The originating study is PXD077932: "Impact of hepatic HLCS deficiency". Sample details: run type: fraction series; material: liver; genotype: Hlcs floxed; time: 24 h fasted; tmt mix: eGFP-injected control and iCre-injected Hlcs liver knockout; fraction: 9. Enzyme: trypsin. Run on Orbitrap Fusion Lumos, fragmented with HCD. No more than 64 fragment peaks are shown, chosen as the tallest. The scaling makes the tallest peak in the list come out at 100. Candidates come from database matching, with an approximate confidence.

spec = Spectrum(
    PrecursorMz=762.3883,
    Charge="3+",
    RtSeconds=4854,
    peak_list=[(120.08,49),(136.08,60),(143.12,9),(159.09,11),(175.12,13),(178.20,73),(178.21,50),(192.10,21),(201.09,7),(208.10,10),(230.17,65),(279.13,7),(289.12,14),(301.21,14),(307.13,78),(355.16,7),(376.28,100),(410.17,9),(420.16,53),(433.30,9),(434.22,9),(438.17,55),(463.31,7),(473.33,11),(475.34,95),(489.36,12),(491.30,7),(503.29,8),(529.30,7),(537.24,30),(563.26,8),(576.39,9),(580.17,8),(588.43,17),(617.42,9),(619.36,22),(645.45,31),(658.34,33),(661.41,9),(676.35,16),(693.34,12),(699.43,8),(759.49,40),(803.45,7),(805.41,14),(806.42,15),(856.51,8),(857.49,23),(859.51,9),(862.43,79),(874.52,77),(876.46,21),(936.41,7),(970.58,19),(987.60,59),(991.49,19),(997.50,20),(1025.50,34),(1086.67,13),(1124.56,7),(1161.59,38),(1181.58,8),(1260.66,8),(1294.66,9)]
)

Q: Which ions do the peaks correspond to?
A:
862.43 → b6
230.17 → whole tag
136.08 → Imm-Y
120.08 → Imm-F
1161.59 → y10
1025.50 → b7
658.34 → b4
876.46 → y7
997.50 → a7
991.49 → y8
676.35 → y5
805.41 → b5
301.21 → b1
175.12 → y1
434.22 → y3
1294.66 → b10
1260.66 → y11
1181.58 → b9
563.26 → y4
529.30 → b3
1124.56 → b8

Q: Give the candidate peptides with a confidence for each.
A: (tmt)-APMEFGYVGIDSILEQMR
ID confidence: 0.99

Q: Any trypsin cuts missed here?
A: Missed sites: 0.

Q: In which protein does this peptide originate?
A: Septin-9 (Septin9, Q80UG5), residues 270 to 287.